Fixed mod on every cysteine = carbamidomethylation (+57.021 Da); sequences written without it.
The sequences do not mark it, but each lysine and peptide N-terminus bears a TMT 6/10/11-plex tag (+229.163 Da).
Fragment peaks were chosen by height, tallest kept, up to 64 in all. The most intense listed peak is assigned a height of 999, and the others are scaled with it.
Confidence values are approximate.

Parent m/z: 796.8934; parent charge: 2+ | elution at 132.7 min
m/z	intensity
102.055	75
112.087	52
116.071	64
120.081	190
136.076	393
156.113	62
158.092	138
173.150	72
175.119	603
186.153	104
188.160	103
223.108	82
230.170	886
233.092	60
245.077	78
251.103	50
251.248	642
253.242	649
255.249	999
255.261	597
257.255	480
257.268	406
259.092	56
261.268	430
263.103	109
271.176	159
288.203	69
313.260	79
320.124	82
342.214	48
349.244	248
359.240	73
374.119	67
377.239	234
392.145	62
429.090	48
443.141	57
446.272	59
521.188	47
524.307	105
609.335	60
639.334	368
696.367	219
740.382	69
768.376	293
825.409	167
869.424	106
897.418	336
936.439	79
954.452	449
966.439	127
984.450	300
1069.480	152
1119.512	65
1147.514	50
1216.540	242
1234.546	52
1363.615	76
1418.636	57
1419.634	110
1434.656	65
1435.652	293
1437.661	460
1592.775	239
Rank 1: FFDEESYSALR
Confidence in the match: very high, 99%
Modified residues: only the fixed ones
Precursor error: +0.1 ppm
Matched intensity: 52%
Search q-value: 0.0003
Species: Cyprinodon variegatus
Interpreted peaks: 175.12 (y1), 288.20 (y2), 359.24 (y3), 446.27 (y4), 609.34 (y5), 696.37 (y6), 825.41 (y7), 954.45 (y8), 1069.48 (y9), 1216.54 (y10), 377.24 (b1), 524.31 (b2), 639.33 (b3), 768.38 (b4), 897.42 (b5), 984.45 (b6), 1147.51 (b7), 1234.55 (b8), 158.09 (y1-NH3), 271.18 (y2-NH3), 342.21 (y3-NH3), 936.44 (y8-H2O), 966.44 (b6-H2O), 349.24 (a1), 740.38 (a4), 869.42 (a5), 1119.51 (a7), 1592.78 (precursor), 374.12 (int. DEE), 392.15 (int. FDE), 521.19 (int. FDEE), 102.06 (imm E), 112.09 (imm R-NH3), 120.08 (imm F), 136.08 (imm Y), 230.17 (tag ion)

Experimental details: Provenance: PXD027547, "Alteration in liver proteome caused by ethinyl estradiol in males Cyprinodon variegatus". The sample was prepared from Cyprinodon variegatus. Sample details: run type: fraction series; material: liver; sex: male; TMT mix: 5 ethinyl estradiol 100 ng/L pools and 5 solvent control (DMSO) pools; time: 7 days exposure. Cleaved with trypsin. Spectra were acquired on LTQ Orbitrap Elite.